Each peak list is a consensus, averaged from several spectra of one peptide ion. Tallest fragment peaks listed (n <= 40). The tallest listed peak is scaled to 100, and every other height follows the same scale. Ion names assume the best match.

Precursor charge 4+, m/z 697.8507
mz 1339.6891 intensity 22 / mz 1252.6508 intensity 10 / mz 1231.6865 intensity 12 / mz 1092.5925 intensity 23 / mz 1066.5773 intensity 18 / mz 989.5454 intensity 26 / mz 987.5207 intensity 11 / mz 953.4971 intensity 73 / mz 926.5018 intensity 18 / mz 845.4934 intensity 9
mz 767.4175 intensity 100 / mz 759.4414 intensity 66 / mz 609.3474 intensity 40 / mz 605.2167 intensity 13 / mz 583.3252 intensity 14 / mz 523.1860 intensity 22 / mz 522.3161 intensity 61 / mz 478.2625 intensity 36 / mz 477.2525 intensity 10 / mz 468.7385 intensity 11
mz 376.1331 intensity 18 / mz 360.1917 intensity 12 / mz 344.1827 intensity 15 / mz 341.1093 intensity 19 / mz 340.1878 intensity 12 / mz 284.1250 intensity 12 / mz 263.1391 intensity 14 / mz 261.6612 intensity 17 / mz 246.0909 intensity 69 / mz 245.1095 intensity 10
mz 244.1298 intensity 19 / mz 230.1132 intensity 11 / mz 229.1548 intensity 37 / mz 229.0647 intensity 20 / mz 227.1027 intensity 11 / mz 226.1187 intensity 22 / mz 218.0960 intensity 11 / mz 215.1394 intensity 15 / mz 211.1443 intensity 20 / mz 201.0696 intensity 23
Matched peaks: {"y4": 522.3161, "y4++": 261.6612, "y5": 609.3474, "y7": 767.4175, "y8": 953.4971, "y8++": 477.2525, "y9": 1066.5773, "y10": 1252.6508, "y11": 1339.6891, "y17++": 987.5207, "y19++": 1092.5925, "b2": 246.0909, "b5": 605.2167, "y8-NH3++": 468.7385, "b2-NH3": 229.0647, "a2": 218.0960, "int(PL)": 211.1443, "int(PLE)": 340.1878}
Putative IDs:
* MNMNNPLEVLGHVSWLWASSPLHR [good]
Modifications: none
Monoisotopic mass: 2787.3737 Da
Cleavages seen: 10 of 23

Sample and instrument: Species: Escherichia coli. Fragmented by HCD.